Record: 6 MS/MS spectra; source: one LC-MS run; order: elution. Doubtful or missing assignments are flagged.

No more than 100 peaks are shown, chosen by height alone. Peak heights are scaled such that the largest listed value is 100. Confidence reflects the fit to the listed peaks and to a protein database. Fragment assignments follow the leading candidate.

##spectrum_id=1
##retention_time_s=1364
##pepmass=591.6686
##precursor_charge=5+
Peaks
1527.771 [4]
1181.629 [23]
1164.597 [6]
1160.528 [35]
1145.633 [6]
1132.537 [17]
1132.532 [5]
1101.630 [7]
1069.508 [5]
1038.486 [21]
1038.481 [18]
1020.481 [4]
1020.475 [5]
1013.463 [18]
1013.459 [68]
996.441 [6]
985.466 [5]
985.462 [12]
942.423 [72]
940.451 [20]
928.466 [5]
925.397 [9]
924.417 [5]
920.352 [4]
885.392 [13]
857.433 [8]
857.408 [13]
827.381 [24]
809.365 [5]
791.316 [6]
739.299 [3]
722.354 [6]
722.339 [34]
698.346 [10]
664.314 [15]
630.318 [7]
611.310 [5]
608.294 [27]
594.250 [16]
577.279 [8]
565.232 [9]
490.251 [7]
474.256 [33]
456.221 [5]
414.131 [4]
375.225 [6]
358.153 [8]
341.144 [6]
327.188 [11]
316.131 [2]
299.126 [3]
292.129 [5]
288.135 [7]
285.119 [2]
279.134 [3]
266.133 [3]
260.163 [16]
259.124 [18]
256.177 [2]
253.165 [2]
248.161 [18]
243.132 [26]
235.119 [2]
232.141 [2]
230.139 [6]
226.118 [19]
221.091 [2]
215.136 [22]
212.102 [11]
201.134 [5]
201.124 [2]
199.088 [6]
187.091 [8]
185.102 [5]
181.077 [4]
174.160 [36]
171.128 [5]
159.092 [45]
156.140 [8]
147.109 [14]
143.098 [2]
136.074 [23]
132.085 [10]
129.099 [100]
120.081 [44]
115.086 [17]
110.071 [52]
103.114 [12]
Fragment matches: y2 +TK at 248.161, y4 +PE at 474.256, y5 +H at 611.310, y6 +S at 698.346, y7 +E at 827.381, y9 +PN at 1038.486, b3 +HGY at 358.153, b5 +IH at 608.294, b6 +N at 722.339, b7 +Y at 885.392, b8 +G at 942.423, b9 +A at 1013.459, b10 +F at 1160.528, y9-H2O at 1020.475, b8-H2O at 924.417, b8-NH3 at 925.397, b9-NH3 at 996.441, a7 at 857.408, a9 at 985.466, a10 at 1132.532, internal PN at 212.102, internal GY at 221.091, internal PQ at 226.118, internal HP at 235.119, internal TW at 288.135, internal YGA at 292.129, internal WE at 316.131, internal PNE at 341.144, imm. H at 110.071, imm. F at 120.081, imm. Y at 136.074, imm. W at 159.092
Rank 1: HGYIHNYGAFPQTWEDPNESHPETK (0.99)
Mods: none
Error: +0.3 ppm
Cleavages seen: 13 of 24
Specificity: one end was not made by the enzyme

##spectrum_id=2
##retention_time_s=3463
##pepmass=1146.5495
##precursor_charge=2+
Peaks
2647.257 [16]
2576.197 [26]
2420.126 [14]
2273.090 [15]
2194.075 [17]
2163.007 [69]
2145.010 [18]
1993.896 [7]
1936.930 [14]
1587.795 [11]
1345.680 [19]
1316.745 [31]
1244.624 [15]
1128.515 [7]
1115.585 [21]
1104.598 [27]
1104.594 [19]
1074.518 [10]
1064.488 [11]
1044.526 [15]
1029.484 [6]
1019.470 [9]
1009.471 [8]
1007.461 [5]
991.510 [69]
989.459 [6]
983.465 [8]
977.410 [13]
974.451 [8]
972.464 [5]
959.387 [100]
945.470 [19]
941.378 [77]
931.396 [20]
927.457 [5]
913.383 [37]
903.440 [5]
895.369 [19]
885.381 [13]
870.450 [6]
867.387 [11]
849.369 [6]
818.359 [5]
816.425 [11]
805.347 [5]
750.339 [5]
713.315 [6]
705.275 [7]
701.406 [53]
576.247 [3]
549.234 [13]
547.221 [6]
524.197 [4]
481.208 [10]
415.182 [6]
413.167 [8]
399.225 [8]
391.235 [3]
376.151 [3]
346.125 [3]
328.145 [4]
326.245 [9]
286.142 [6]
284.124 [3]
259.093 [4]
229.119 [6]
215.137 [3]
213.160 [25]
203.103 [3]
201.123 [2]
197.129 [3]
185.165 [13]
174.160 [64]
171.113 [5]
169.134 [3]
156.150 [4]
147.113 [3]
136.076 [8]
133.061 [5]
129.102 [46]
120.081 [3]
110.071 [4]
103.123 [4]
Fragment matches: y1 +K at 147.113, y3 +PF at 391.235, y6 +GPR at 701.406, y7 +D at 816.425, y8 +E at 945.470, y9 +V at 1044.526, y10 +A at 1115.585, y11 +E at 1244.624, y12 +T at 1345.680, y14 +EL at 1587.795, y17 +GEY at 1936.930, y19 +PE at 2163.007, b4 at 413.167, b6 +EY at 705.275, y1-H2O at 129.102, y8-H2O at 927.457, y19-H2O at 2145.010, b5-H2O at 524.197, b19-H2O 2+ at 1064.488, a3 at 328.145, internal PEG at 284.124, internal AVED at 415.182, imm. F at 120.081, imm. Y at 136.076
Rank 1: EPEGEYELTEAVEDGPRPFK (0.90)
Mods: none
Error: +10.9 ppm
Cleavages seen: 13 of 19
Specificity: one end was not made by the enzyme

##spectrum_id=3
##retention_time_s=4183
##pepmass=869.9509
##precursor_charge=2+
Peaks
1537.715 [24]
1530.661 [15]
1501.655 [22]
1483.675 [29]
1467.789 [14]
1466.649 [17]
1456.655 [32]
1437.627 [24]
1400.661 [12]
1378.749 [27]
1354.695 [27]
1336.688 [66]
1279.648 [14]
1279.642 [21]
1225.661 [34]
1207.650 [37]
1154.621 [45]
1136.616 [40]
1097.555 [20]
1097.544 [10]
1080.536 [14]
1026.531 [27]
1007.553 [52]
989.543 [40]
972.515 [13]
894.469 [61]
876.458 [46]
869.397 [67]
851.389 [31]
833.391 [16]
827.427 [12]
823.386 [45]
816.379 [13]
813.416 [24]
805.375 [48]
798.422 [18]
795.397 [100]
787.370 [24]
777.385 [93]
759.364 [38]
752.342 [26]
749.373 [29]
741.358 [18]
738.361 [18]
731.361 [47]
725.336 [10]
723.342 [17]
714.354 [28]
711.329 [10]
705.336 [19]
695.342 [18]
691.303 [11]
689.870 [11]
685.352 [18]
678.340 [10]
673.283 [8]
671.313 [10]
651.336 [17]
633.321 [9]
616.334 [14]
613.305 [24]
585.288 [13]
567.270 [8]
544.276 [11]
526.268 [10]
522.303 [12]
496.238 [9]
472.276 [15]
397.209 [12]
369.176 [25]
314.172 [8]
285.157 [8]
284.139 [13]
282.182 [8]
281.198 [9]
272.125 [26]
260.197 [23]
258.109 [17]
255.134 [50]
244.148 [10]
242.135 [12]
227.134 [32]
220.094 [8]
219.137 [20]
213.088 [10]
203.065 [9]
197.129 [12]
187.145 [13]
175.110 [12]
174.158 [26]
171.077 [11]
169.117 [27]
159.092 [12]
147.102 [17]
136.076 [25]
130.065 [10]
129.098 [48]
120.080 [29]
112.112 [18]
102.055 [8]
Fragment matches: y4 at 522.303, y7 +GSE at 795.397, y8 +V at 894.469, y9 +L at 1007.553, y10 +F at 1154.621, y11 +A at 1225.661, y12 +E at 1354.695, y13 +I at 1467.789, b2 +TS(-h2o) at 171.077, b3 +T at 272.125, b6 +IEA at 585.288, y7-H2O at 777.385, y8-H2O at 876.458, y9-H2O at 989.543, y10-H2O at 1136.616, y11-H2O at 1207.650, y12-H2O at 1336.688, b5-H2O at 496.238, b8-H2O at 827.427, internal IEA at 314.172, imm. E at 102.055, imm. F at 120.080, imm. Y at 136.076
Rank 1: TS(-h2o)TIEAFLVGSEALYR (0.45) or TST(-h2o)IEAFLVGSEALYR (0.20) or T(-h2o)STIEAFLVGSEALYR (0.15) or other (0.20)
The site of the modification is ambiguous.

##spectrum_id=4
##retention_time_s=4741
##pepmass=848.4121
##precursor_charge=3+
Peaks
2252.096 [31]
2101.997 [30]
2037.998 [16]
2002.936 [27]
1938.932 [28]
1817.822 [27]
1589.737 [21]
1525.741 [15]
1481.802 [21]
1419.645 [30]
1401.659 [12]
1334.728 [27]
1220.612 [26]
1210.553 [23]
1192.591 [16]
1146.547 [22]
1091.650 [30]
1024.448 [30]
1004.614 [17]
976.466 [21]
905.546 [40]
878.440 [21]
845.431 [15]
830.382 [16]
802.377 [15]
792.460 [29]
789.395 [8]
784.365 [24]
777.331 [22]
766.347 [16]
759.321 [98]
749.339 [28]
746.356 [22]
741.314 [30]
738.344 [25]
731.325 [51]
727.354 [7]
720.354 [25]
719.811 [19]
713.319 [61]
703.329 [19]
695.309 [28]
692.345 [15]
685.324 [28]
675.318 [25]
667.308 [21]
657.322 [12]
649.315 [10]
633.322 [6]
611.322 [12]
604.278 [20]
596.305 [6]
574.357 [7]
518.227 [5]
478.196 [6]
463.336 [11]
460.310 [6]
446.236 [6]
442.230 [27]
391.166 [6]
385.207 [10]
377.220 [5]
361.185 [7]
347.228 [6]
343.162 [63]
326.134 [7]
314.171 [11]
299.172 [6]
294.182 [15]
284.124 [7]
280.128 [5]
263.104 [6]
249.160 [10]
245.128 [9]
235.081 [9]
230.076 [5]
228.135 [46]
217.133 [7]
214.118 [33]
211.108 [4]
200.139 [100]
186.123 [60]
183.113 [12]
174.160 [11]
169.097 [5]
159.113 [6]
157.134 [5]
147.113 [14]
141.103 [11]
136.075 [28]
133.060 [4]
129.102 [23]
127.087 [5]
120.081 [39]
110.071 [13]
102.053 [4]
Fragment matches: y1 +K at 147.113, y2 +F at 294.182, y4 +YM(ox) at 604.278, y5 +A at 675.318, y6 +A at 746.356, y8 +DY at 1024.448, y10 +SV at 1210.553, y17 at 2002.936, y18 +V at 2101.997, b2 +NI at 228.135, b3 +D at 343.162, b4 +V at 442.230, b9 at 976.466, y1-H2O at 129.102, y3-CH4SO at 377.220, y5-CH4SO at 611.322, y10-CH4SO at 1146.547, y17-CH4SO at 1938.932, y18-CH4SO at 2037.998, y20-CH4SO at 2252.096, b2-NH3 at 211.108, b3-NH3 at 326.134, a2 at 200.139, internal AIN at 299.172, internal DVV at 314.171, internal DVVA at 385.207, imm. F at 120.081, imm. Y at 136.075
Rank 1: NIDVVAINDPFISVDYAAYM(ox)FK with a sodium ion in place of a proton (+21.982 Da) (unlocalised) (0.90)

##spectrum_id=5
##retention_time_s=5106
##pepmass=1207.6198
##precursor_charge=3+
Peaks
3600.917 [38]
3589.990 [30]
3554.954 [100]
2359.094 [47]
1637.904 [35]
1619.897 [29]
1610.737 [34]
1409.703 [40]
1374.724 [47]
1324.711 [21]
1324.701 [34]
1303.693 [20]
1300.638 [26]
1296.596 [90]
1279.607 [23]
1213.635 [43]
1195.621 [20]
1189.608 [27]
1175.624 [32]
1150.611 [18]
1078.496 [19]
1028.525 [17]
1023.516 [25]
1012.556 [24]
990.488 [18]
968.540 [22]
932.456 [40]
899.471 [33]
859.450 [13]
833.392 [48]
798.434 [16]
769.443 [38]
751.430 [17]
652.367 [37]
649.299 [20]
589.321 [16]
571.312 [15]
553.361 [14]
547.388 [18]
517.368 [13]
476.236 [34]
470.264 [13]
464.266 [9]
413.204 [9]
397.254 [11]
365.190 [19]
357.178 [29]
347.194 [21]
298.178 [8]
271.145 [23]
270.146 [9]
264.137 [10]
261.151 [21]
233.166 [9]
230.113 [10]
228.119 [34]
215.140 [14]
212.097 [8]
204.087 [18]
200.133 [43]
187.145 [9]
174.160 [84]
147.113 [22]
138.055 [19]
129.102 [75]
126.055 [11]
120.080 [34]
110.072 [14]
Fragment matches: y1 +K at 147.113, y3 +AE at 347.194, y4 +E at 476.236, y5 +I at 589.321, y7 +DE at 833.392, y8 +V at 932.456, y11 +SNY at 1296.596, y12 +I at 1409.703, b3 +NIE at 357.178, b4 +I at 470.264, b5 +T at 571.312, b7 +VV at 769.443, y1-H2O at 129.102, y9-NH3 at 1078.496, b6-H2O at 652.367, b7-H2O at 751.430
Rank 1: NIEITVVKPDSKIVTLTTEEISNYVDEIEAEK picked at isotope +1 (0.90)
Mods: none
Cleavages seen: 12 of 31

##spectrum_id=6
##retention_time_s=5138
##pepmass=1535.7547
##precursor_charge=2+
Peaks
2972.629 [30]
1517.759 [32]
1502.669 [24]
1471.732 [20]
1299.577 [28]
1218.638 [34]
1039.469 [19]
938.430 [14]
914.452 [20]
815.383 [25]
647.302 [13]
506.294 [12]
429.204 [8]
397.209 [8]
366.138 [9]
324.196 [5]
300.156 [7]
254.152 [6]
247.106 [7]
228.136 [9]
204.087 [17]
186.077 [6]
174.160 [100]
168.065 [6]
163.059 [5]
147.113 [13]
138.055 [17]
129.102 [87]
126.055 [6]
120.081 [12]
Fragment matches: y1 +K at 147.113, y3 +SY at 397.209, y5 +SY at 647.302, y8 +GSF at 938.430, y9 +T at 1039.469, y13 at 1502.669, b3 +EAV at 300.156, b4 +E at 429.204, b8 at 815.383, b9 +V at 914.452, y1-H2O at 129.102, internal VGA at 228.136, imm. F at 120.081
Rank 1: EAVESADLVLSVGALLSDFNTGSFSYSYK picked at isotope +1 (0.90)
Mods: none
Cleavages seen: 10 of 28

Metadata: Digest: trypsin.